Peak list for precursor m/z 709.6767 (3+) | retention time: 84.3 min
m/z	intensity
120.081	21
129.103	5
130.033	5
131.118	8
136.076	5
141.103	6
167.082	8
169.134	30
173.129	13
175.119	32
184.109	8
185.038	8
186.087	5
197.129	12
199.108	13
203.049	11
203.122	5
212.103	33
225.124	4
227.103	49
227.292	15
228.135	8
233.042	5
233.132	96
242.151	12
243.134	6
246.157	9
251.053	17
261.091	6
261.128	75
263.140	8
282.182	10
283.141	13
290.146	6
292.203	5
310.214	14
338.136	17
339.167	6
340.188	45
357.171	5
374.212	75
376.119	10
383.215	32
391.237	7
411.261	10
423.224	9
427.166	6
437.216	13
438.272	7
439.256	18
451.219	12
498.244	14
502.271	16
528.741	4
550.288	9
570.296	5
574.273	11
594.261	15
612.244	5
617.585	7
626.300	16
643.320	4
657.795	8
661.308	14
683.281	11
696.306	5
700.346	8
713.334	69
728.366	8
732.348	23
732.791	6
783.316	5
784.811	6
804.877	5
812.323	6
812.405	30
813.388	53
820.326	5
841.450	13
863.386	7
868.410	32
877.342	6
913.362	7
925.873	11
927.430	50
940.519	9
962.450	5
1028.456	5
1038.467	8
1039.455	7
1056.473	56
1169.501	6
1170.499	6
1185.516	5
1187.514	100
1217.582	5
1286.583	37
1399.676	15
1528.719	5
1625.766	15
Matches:
  M(+15.99)LLQPELVMEDVSQDHAR - 0.99
Modifications: oxidation on M1
Elemental formula: C89H147N25O31S2
Error: -2.5 ppm
Bond coverage: 16 of 17
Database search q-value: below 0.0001
Stretches of unproven order: M1-L2
Peak annotations: 175.119: y_1 | 197.129: b_2-CH4SO | 199.108: int. PE-CO | 225.124: int. EL-H2O | 227.103: int. PE | 233.132: a_2 | 242.151: int. LQ | 243.134: int. EL | 246.157: y_2 | 261.091: int. ME | 261.128: b_2 | 310.214: b_3-CH4SO | 340.188: int. PEL | 357.171: y_6++ | 374.212: b_3 | 376.119: int. MED | 383.215: y_3 | 438.272: b_4-CH4SO | 439.256: int. PELV | 498.244: y_4 | 502.271: b_4 | 528.741: y_9++ | 570.296: int. PELVM | 594.261: y_10++ | 626.300: y_5 | 696.306: y_6-NH3 | 713.334: y_6 | 728.366: b_6 | 804.877: y_14-NH3++ | 812.405: y_7 | 813.388: y_14++ | 841.450: b_7 | 868.410: y_15-H2O++ | 927.430: y_8 | 940.519: b_8 | 1038.467: y_9-H2O | 1039.455: y_9-NH3 | 1056.473: y_9 | 1169.501: y_10-H2O | 1170.499: y_10-H2O iso1 | 1187.514: y_10 | 1286.583: y_11 | 1399.676: y_12 | 1528.719: y_13 | 1625.766: y_14

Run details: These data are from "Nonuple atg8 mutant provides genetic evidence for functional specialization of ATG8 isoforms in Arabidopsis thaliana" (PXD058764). Organism: Arabidopsis thaliana. The sample: strain: Col-0; material: seedlings, 7-day-old; extract: streptavidin pull-down of biotinylated proteins, on-bead trypsin digest. The peptides result from digestion with trypsin. For these measurements the instrument was Orbitrap Exploris 480 and fragmentation was done by HCD.